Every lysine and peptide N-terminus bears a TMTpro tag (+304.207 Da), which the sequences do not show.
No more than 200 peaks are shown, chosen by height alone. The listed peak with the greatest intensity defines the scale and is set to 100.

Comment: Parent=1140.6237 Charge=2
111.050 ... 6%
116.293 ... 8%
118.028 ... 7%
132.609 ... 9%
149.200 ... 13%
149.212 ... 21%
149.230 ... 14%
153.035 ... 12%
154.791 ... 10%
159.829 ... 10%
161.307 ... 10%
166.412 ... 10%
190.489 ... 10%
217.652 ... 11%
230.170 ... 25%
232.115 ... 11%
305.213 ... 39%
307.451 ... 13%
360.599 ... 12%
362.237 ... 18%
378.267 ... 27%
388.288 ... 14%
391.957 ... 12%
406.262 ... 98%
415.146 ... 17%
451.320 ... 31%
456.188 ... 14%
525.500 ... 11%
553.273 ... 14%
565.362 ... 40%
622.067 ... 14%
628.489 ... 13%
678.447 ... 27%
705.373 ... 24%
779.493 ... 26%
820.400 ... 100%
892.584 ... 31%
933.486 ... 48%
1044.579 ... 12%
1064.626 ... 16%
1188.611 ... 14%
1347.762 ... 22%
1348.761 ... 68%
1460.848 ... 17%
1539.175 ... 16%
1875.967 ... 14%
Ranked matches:
1. TPSDDLPWGDLTLNK (confident, 99%)
Formula: C90[13C]14H164N20[15N]4O32
Theoretical neutral mass: 2279.2295 Da
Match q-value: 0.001
Species: Mus musculus
Marked peaks:
m/z 305.213: tag ion
m/z 378.267: a1
m/z 406.262: b1
m/z 415.146: int. PSDD
m/z 451.320: y1
m/z 456.188: int. PWGD
m/z 565.362: y2
m/z 678.447: y3
m/z 705.373: b4
m/z 779.493: y4
m/z 820.400: b5
m/z 892.584: y5
m/z 933.486: b6
m/z 1064.626: y7
m/z 1347.762: y9
m/z 1460.848: y10

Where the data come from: The sample originates from Mus musculus. Sample details: strain: C57BL/6J; genotype: wild type; mixed in run: ages 6, 15, 24 and 30 months. Digestion was done with trypsin. Instrument: Orbitrap Fusion Lumos.